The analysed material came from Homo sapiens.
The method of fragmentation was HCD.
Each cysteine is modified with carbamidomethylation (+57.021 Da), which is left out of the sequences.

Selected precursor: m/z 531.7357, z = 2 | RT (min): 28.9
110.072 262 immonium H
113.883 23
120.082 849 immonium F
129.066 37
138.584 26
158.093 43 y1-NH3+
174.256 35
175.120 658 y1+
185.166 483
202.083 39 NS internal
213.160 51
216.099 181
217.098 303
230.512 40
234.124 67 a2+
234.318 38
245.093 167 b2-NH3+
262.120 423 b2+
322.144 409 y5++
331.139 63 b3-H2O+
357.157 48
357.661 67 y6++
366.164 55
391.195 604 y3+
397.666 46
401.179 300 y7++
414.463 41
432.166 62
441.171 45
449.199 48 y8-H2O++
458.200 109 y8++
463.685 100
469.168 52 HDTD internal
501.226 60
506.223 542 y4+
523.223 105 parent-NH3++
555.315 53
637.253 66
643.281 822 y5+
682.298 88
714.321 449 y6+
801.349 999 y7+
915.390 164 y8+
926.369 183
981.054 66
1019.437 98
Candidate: FNSAHDTDR
Certainty: high
Modified residues: none | Chemical formula: C43H63N15O17 | Calculated monoisotopic mass: 1061.4526 Da | Share of listed intensity explained: 76% | Bonds covered: 7 of 8 | Organism: Homo sapiens | Order taken from the database: T7-D8